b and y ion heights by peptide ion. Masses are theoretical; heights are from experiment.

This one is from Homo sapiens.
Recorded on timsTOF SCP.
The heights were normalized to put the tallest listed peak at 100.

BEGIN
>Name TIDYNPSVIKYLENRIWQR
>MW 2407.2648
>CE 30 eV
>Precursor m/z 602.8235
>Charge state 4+
m/z	relative abundance	annotation
303.178	24	y2
501.267	34	y7 2+
602.341	100	y4
607.272	24	b5
639.341	55	y9 2+
759.931	38	y11 2+
809.465	24	y12 2+
852.981	35	y13 2+
901.507	28	y14 2+
958.529	18	y15 2+
END

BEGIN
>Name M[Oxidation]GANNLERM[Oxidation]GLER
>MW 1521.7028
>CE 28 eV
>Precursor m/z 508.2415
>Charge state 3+
m/z	relative abundance	annotation
276.101	30	b3
304.162	25	y2
389.205	40	y6 2+
417.246	15	y3
453.727	35	y7 2+
474.267	34	y4
510.269	100	y8 2+
567.290	6	y9 2+
617.271	20	b6
621.302	47	y5
624.312	48	y10 2+
659.830	75	y11 2+
688.341	54	y12 2+
END

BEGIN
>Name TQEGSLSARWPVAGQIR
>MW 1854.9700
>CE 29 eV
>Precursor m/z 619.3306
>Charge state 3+
m/z	relative abundance	annotation
230.114	21	b2
359.156	31	b3
416.262	23	y3
473.283	22	y4
544.320	30	y5
577.333	33	y10 2+
620.849	44	y11 2+
643.389	18	y6
677.391	64	y12 2+
720.907	34	y13 2+
740.441	31	y7
749.418	26	y14 2+
774.363	10	b8
813.939	100	y15 2+
877.968	32	y16 2+
926.521	9	y8
1213.596	19	b11
END

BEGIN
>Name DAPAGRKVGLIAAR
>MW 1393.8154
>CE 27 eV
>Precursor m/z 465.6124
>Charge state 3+
m/z	relative abundance	annotation
317.193	13	y3
414.277	19	y8 2+
430.277	20	y4
520.838	19	y10 2+
543.361	12	y5
556.357	49	y11 2+
568.284	16	b6
600.383	33	y6
604.883	100	y12 2+
640.401	12	y13 2+
699.451	14	y7
827.546	9	y8
1078.637	4	b11
END

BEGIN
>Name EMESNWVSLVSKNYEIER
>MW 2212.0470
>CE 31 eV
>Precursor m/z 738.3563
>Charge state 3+
m/z	relative abundance	annotation
261.090	42	b2
304.162	39	y2
390.133	46	b3
417.246	34	y3
476.248	45	y7 2+
477.165	22	b4
519.764	100	y8 2+
546.288	28	y4
569.299	45	y9 2+
591.208	31	b5
625.841	15	y10 2+
669.357	95	y11 2+
709.352	24	y5
718.891	50	y12 2+
777.287	29	b6
811.930	63	y13 2+
823.394	34	y6
868.952	42	y14 2+
912.468	59	y15 2+
951.489	14	y7
976.989	52	y16 2+
1038.521	33	y8
1137.590	24	y9
END

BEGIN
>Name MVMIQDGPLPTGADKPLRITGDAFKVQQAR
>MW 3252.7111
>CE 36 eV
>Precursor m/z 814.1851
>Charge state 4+
m/z	relative abundance	annotation
231.116	41	b2
362.157	100	b3
365.222	45	y6 2+
438.756	67	y7 2+
474.275	43	y8 2+
475.241	39	b4
502.273	40	y4
601.342	40	y5
603.299	26	b5
718.326	30	b6
729.437	40	y6
745.415	42	y13 2+
826.413	32	b16 2+
850.484	45	y15 2+
876.505	30	y7
914.531	50	y16 2+
947.542	16	y8
972.045	37	y17 2+
985.485	18	b9
1007.563	30	y18 2+
1017.547	24	b19 2+
1036.074	24	y19 2+
1135.124	43	y21 2+
1327.196	33	b25 2+
END

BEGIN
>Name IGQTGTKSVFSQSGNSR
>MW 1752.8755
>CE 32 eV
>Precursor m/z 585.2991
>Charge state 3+
m/z	relative abundance	annotation
262.151	74	y2
299.171	20	b3
324.657	91	y6 2+
387.211	44	b8 2+
400.219	86	b4
433.215	50	y4
457.241	8	b5
520.247	80	y5
558.288	38	b6
598.805	67	y11 2+
648.306	40	y6
649.328	47	y12 2+
677.839	89	y13 2+
686.383	49	b7
728.363	48	y14 2+
735.338	100	y7
773.415	57	b8
790.389	60	b16 2+
820.903	56	y16 2+
872.484	58	b9
882.406	54	y8
981.475	8	y9
1068.507	42	y10
1106.584	43	b11
1196.602	44	y11
END

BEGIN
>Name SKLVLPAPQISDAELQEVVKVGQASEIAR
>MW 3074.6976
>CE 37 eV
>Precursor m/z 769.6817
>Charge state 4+
m/z	relative abundance	annotation
216.134	38	b2
329.218	31	b3
355.234	31	b7 2+
359.240	56	y3
403.760	33	b8 2+
428.287	46	b4
467.790	42	b9 2+
488.283	30	y4
524.332	41	b10 2+
529.801	38	y10 2+
541.371	40	b5
575.315	49	y5
579.336	44	y11 2+
628.870	28	y12 2+
638.424	35	b6
646.352	42	y6
660.880	65	b13 2+
693.391	37	y13 2+
709.461	66	b7
725.401	25	b14 2+
757.420	72	y14 2+
774.410	22	y7
806.513	31	b8
813.962	32	y15 2+
831.432	100	y8
878.484	34	y16 2+
914.002	28	y17 2+
930.500	71	y9
934.572	32	b9
971.516	42	y18 2+
1015.032	76	y19 2+
1047.656	23	b10
1058.595	45	y10
1071.574	19	y20 2+
1157.664	32	y11
1385.775	23	y13
END

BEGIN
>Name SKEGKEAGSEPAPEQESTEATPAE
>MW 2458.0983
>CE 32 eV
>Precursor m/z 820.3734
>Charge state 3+
m/z	relative abundance	annotation
219.098	26	y2
316.150	100	y3
345.177	5	b3
365.690	18	b7 2+
417.198	24	y4
488.235	11	y5
502.238	34	b10 2+
530.293	10	b5
550.765	10	b11 2+
586.283	24	b12 2+
617.278	11	y6
634.810	18	b13 2+
659.336	5	b6
699.331	6	b14 2+
718.325	8	y7
730.373	7	b7
763.360	25	b15 2+
787.394	6	b8
805.357	5	y8
827.881	12	b16 2+
874.427	13	b9
921.921	4	b18 2+
986.443	12	b19 2+
1003.469	11	b10
1021.961	16	b20 2+
1057.972	13	y21 2+
1072.485	39	b21 2+
1122.493	18	y22 2+
1156.530	17	b23 2+
1171.559	10	b12
END

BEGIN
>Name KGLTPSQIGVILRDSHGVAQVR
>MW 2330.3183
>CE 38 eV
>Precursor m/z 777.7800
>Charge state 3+
m/z	relative abundance	annotation
274.187	82	y2
299.208	74	b3
400.255	62	b4
619.342	55	y11 2+
629.373	42	y6
712.399	47	b7
725.418	73	y13 2+
810.471	87	y15 2+
853.464	56	y8
874.500	51	y16 2+
880.494	94	b17 2+
918.016	100	y17 2+
966.542	69	y18 2+
968.491	48	y9
1017.066	26	y19 2+
1102.119	59	y21 2+
END

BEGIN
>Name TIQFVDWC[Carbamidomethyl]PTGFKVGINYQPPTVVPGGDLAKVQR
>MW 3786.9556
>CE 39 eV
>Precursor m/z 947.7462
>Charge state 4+
m/z	relative abundance	annotation
343.198	83	b3
490.266	87	b4
520.796	63	y10 2+
589.334	42	b5
601.378	30	y5
704.361	33	b6
714.462	53	y6
767.441	100	y15 2+
925.469	55	b16 2+
1139.653	43	y11
END

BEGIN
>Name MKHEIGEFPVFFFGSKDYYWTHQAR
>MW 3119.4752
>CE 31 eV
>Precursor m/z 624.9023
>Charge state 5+
m/z	relative abundance	annotation
260.143	40	b2
374.215	10	y3
397.202	41	b3
399.704	100	y6 2+
413.200	61	b7 2+
481.236	42	y7 2+
486.734	65	b8 2+
511.274	55	y4
526.244	33	b4
535.260	82	b9 2+
612.321	41	y5
639.328	42	b5
658.329	36	b11 2+
684.328	54	y10 2+
696.350	46	b6
731.863	54	b12 2+
756.355	24	y12 2+
798.401	30	y6
825.392	54	b7
829.889	45	y13 2+
903.423	61	y14 2+
961.464	37	y7
972.461	49	b8
976.958	32	y15 2+
1124.527	27	y8
1162.048	32	b19 2+
END

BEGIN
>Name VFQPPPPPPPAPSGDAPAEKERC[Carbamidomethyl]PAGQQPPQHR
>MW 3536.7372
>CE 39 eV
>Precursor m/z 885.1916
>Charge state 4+
m/z	relative abundance	annotation
375.203	70	b3
472.255	21	b4
537.289	21	y4
569.308	100	b5
634.342	46	y5
666.361	11	b6
762.401	46	y6
860.466	20	b8
END